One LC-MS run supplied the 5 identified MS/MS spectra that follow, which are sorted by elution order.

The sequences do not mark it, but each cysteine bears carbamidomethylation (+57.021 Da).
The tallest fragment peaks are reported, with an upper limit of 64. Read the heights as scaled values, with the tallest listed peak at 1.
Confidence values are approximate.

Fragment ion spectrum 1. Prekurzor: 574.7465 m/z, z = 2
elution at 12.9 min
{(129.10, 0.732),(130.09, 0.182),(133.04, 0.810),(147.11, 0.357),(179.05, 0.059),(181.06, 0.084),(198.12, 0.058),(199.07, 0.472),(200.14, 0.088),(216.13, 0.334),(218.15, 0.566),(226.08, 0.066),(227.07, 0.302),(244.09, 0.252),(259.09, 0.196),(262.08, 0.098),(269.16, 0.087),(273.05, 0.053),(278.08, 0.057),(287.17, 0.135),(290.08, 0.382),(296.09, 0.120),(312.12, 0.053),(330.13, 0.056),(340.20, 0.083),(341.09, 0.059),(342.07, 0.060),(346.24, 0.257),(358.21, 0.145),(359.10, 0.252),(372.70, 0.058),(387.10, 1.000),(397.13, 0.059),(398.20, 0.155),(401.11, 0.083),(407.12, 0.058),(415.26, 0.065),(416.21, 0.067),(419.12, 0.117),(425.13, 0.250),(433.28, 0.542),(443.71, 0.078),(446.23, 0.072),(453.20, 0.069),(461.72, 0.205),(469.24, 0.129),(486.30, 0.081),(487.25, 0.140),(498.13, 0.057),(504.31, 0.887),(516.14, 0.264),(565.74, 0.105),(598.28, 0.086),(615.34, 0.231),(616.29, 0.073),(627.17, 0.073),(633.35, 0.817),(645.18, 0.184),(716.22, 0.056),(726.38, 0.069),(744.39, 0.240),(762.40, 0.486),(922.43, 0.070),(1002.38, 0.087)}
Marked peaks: 129.10 (y1-H2O), 130.09 (y1-NH3), 133.04 (imm. C(cam)), 147.11 (y1), 198.12 (internal-SK-H2O), 199.07 (a2), 200.14 (y2-H2O), 216.13 (internal-SK), 218.15 (y2), 227.07 (b2), 259.09 (internal-EE), 262.08 (internal-CE-CO), 269.16 (internal-ASK-H2O), 287.17 (internal-ASK), 290.08 (internal-CE), 312.12 (internal-EEA-H2O), 330.13 (internal-EEA), 346.24 (y3), 358.21 (internal-ASKA), 359.10 (a3), 372.70 (y7-H2O^2), 387.10 (b3), 401.11 (internal-CEE-H2O), 415.26 (y4-H2O), 416.21 (internal-EASK), 419.12 (internal-CEE), 433.28 (y4), 453.20 (y8-NH3^2), 461.72 (y8^2), 486.30 (y5-H2O), 498.13 (b4-H2O), 504.31 (y5), 516.14 (b4), 565.74 (precursor-H2O^2), 615.34 (y6-H2O), 627.17 (b5-H2O), 633.35 (y6), 645.18 (b5), 716.22 (b6), 744.39 (y7-H2O), 762.40 (y7), 922.43 (y8), 1002.38 (b9)
Best hit: (pyro)-QDCEEASKAK, very high
Formula: C45H73N13O20S; Monoisotopic mass: 1147.4816 Da; Matched intensity: 85%; Backbone bonds with an ion: 8 of 9; Species: Homo sapiens; Measured neutral mass: 1147.478 Da

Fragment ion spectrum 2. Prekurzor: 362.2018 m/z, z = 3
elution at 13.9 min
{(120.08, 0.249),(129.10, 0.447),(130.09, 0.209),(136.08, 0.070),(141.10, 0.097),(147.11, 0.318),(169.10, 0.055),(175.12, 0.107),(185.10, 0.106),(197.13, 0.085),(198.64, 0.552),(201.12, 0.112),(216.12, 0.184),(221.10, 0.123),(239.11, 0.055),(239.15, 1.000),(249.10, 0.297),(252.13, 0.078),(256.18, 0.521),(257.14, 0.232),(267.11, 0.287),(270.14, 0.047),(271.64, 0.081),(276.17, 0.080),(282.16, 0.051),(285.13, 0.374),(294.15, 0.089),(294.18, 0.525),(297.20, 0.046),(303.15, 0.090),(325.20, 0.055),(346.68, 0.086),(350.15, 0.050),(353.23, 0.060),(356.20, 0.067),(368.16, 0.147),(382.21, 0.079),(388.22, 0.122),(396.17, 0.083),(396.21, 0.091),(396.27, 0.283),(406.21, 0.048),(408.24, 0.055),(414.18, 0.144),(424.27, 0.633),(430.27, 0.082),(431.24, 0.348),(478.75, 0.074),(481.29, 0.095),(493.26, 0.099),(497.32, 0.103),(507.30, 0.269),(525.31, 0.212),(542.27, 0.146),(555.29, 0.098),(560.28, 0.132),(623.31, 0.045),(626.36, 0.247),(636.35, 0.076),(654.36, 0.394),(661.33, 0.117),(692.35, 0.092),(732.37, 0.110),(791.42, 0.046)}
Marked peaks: 120.08 (b2-NH3^2), 129.10 (y1-H2O), 130.09 (y1-NH3), 141.10 (internal-PA-CO), 147.11 (y1), 169.10 (internal-PA), 216.12 (y3^2), 239.11 (internal-EH-CO), 239.15 (b2-NH3), 249.10 (internal-EH-H2O), 252.13 (internal-PAT-H2O), 256.18 (b2), 257.14 (internal-HF-CO), 267.11 (internal-EH), 270.14 (internal-PAT), 271.64 (y4-H2O^2), 276.17 (y2-H2O), 285.13 (internal-HF), 294.18 (y2), 325.20 (internal-RPA), 350.15 (internal-TEH-H2O), 353.23 (b3), 356.20 (precursor-H2O^3), 368.16 (internal-TEH), 396.17 (internal-EHF-H2O), 396.21 (b7^2), 396.27 (a4), 406.21 (y7-H2O^2), 414.18 (internal-EHF), 424.27 (b4), 431.24 (y3), 493.26 (y8^2), 497.32 (a5), 507.30 (b5-H2O), 525.31 (b5), 542.27 (y4-H2O), 560.28 (y4), 626.36 (a6), 636.35 (b6-H2O), 654.36 (b6), 661.33 (y5), 732.37 (y6), 791.42 (b7)
Best hit: VRPATEHFK, very high
Formula: C49H77N15O13; Monoisotopic mass: 1083.5825 Da; Matched intensity: 80%; Backbone bonds with an ion: 8 of 8; Species: Homo sapiens; Measured neutral mass: 1083.584 Da

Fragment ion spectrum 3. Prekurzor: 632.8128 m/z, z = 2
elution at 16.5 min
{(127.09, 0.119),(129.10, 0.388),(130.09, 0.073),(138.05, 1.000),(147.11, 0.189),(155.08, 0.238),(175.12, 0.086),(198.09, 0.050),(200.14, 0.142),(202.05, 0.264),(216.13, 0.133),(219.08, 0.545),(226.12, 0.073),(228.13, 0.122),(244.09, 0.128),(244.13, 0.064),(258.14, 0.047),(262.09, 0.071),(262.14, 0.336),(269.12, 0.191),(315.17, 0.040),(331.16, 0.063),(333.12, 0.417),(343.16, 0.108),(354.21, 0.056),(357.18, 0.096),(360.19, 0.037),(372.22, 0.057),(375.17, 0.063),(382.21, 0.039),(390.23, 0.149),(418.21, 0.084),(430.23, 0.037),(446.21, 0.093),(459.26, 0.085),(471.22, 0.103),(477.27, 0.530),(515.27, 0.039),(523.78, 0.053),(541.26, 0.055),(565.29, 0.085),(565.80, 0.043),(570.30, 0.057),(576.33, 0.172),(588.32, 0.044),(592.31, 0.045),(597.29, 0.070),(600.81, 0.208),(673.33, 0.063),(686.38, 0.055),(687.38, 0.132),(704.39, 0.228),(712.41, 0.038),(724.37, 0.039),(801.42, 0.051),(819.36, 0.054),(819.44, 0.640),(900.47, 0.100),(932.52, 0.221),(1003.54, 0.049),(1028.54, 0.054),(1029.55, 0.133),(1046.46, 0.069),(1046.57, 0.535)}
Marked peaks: 129.10 (y1-H2O), 130.09 (y1-NH3), 147.11 (y1), 155.08 (b2-CH4SO), 200.14 (internal-NL-CO), 216.13 (internal-SK), 219.08 (b2), 228.13 (internal-NL), 244.09 (internal-DQ), 244.13 (y2-H2O), 262.09 (internal-M(ox)N), 262.14 (y2), 269.12 (b3-CH4SO), 315.17 (internal-QVS), 331.16 (internal-SKD), 333.12 (b3), 343.16 (internal-NLD), 357.18 (internal-LDQ), 372.22 (y3-H2O), 375.17 (internal-M(ox)NL), 382.21 (b4-CH4SO), 390.23 (y3), 418.21 (a4), 430.23 (internal-VSKD), 446.21 (b4), 459.26 (y4-H2O), 471.22 (internal-NLDQ), 477.27 (y4), 515.27 (y9-NH3^2), 523.78 (y9^2), 565.29 (y10-CH4SO^2), 576.33 (y5), 597.29 (y10^2), 600.81 (precursor-CH4SO^2), 686.38 (y6-H2O), 704.39 (y6), 1028.54 (y9-H2O)
Best hit: AM(ox)NLDQVSKDK, very high
Formula: C51H89N15O20S; Monoisotopic mass: 1263.6129 Da; Matched intensity: 58%; Backbone bonds with an ion: 10 of 10; Species: Homo sapiens; Measured neutral mass: 1263.611 Da

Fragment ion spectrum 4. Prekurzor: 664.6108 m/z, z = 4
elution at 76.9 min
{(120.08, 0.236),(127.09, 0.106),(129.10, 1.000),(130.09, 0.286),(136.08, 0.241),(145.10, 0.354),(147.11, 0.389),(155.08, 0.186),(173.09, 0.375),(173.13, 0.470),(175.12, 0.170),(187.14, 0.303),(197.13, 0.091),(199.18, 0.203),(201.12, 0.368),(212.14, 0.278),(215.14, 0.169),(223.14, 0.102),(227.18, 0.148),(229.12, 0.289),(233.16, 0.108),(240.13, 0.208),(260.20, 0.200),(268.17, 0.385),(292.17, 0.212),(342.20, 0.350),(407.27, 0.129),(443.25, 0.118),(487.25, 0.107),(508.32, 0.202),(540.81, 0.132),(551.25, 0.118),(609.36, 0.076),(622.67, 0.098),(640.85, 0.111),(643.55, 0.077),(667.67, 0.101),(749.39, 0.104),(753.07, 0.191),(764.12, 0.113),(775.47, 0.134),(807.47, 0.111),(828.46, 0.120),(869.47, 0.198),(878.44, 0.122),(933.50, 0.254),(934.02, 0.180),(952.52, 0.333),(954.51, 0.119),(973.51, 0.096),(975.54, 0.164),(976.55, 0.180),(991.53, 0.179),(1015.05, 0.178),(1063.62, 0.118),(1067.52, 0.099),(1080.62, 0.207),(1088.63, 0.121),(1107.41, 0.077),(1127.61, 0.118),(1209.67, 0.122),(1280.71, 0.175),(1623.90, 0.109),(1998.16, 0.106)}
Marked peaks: 120.08 (imm. F), 129.10 (y1-H2O), 130.09 (y1-NH3), 136.08 (imm. Y), 145.10 (a2), 147.11 (y1), 155.08 (b2-H2O), 173.09 (b2), 260.20 (y2), 268.17 (b3-H2O), 342.20 (internal-LLD), 407.27 (y3), 443.25 (internal-TLLD), 508.32 (y4), 540.81 (y9^2), 609.36 (b6-H2O), 622.67 (y17^3), 640.85 (y11^2), 753.07 (y20^3), 828.46 (y22^3), 869.47 (y16^2), 933.50 (y17^2), 952.52 (y8), 1015.05 (y18^2), 1080.62 (y9), 1209.67 (y10)
Best hit: ATLLDIYKTGEAVAEKDSEITFIK, high
Formula: C120H195N27O40; Monoisotopic mass: 2654.4055 Da; Matched intensity: 52%; Backbone bonds with an ion: 13 of 23; Species: Homo sapiens; Measured neutral mass: 2654.414 Da

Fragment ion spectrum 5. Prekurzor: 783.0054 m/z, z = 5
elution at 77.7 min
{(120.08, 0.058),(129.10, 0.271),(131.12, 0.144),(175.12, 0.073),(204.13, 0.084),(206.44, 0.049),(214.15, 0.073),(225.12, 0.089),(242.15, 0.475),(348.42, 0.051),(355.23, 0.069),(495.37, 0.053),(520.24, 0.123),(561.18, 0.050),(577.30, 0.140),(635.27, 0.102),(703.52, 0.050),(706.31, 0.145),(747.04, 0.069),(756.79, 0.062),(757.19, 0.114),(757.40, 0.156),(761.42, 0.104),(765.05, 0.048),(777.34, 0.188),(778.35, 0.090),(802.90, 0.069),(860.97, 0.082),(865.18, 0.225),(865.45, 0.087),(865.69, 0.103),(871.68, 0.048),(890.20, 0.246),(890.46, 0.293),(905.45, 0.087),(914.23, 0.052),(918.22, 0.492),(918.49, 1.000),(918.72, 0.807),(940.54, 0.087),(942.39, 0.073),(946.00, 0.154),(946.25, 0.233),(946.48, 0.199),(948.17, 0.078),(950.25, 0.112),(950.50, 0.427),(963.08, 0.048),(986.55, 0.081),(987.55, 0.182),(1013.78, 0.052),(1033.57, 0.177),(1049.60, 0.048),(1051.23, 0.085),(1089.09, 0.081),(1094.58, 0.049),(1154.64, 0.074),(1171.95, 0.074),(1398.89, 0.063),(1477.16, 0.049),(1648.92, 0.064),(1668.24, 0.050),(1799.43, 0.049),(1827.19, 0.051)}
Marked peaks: 175.12 (y1), 214.15 (a2), 225.12 (b2-NH3), 242.15 (b2), 355.23 (b3), 520.24 (y4), 635.27 (y5), 706.31 (y6), 777.34 (y7), 802.90 (y14^2), 905.45 (y8), 948.17 (y25^3), 1033.57 (b18^2)
Best hit: IQLVEEELDRAQERLATALQKLEEAEKAADESER, high
Formula: C164H276N48O62; Monoisotopic mass: 3909.9920 Da; Matched intensity: 19%; Backbone bonds with an ion: 11 of 33; Measured neutral mass: 3909.991 Da

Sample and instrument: This sample is of Homo sapiens origin. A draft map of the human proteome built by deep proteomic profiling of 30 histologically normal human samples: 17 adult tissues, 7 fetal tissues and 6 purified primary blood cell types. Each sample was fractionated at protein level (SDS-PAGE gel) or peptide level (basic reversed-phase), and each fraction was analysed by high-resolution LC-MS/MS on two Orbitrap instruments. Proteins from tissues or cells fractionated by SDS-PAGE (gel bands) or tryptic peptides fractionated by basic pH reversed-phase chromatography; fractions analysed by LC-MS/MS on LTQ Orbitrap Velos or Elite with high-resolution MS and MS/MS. Sample details: clinical group: histologically normal; time: fetal; material: gut; extract: basic reversed-phase peptide fractionation; method: basic reversed-phase fractionation, LTQ Orbitrap Elite; fraction: 15. Enzyme used for proteolysis: trypsin. Which fragmentation method? HCD.